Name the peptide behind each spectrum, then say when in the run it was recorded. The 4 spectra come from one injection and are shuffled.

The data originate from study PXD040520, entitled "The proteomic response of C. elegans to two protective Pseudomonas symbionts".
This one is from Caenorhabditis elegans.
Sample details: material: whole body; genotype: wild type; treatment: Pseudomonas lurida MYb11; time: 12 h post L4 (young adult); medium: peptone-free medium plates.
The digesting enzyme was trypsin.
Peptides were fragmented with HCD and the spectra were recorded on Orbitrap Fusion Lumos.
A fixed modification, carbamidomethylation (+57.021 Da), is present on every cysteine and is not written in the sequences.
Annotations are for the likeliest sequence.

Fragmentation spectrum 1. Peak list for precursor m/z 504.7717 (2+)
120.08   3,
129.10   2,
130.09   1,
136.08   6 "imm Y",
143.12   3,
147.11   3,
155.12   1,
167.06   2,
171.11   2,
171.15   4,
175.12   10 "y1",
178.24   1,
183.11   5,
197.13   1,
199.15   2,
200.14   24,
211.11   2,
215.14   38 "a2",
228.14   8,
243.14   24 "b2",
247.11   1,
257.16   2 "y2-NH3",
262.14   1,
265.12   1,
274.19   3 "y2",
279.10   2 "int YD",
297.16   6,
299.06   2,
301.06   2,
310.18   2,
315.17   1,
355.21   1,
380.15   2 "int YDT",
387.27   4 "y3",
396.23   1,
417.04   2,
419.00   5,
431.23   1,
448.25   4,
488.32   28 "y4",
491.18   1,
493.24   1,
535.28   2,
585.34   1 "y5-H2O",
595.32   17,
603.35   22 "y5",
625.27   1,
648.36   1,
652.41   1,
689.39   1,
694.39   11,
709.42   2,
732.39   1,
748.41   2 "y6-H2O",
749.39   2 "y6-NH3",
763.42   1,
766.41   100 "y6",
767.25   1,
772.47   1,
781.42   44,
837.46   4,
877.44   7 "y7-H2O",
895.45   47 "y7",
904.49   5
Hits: {"IEYDTLVR": "99%"}
Likely co-fragmented peptide: NLSVFTTAR/2 at m/z 504.78, with 228.14 b2 | 315.17 b3 | 448.25 y4 | 595.32 y5 | 694.39 y6 | 781.42 y7
Retention time: 88.5 min

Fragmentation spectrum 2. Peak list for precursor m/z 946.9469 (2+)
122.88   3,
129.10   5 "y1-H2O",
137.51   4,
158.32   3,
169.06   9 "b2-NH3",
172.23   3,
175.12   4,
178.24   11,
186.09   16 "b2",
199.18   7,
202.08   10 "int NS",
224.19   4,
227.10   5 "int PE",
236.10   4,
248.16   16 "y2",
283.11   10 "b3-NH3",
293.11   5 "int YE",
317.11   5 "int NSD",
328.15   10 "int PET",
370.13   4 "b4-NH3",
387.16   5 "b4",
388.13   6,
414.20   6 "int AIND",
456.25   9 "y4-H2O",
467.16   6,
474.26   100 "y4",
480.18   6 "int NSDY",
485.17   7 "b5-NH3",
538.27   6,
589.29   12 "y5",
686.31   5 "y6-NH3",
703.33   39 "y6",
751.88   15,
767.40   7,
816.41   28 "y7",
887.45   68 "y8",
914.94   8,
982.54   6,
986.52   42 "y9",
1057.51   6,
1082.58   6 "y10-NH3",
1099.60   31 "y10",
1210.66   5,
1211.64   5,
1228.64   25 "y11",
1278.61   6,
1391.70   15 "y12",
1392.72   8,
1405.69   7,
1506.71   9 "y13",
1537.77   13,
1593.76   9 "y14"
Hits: {"GQNSDYELVAINDPETK": "99%"}
Retention time: 103.4 min

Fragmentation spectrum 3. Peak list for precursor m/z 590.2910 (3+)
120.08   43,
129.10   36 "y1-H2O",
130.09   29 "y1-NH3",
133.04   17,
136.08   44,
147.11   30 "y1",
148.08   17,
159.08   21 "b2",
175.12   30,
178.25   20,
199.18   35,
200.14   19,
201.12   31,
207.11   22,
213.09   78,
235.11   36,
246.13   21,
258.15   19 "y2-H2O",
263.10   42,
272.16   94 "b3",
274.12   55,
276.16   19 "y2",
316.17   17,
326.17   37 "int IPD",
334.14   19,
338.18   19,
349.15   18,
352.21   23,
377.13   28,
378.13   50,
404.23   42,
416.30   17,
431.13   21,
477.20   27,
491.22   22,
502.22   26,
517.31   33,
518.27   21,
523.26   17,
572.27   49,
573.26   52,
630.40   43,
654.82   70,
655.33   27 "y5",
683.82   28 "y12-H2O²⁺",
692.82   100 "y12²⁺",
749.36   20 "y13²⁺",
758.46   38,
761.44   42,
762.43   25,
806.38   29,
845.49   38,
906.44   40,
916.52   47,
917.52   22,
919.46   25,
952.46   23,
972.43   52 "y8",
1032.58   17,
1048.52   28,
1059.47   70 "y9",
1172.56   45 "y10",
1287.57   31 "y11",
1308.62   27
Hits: {"TGIIPDLSSDDEHIEK": "99%"}
Retention time: 107.1 min

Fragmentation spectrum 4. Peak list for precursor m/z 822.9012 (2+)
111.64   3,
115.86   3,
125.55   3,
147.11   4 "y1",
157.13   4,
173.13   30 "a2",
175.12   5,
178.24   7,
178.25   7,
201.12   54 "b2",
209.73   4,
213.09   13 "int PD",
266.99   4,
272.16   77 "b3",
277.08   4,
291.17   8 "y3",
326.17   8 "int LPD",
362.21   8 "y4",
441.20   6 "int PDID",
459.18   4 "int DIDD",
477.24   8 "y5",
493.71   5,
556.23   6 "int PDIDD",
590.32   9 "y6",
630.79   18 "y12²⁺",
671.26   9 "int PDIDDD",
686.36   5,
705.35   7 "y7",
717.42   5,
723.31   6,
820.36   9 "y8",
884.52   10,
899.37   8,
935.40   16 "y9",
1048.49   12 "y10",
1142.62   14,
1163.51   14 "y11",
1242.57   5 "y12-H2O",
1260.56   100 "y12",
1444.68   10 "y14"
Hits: {"TVALPDIDDDLDASGK": "99%"}
Retention time: 119.1 min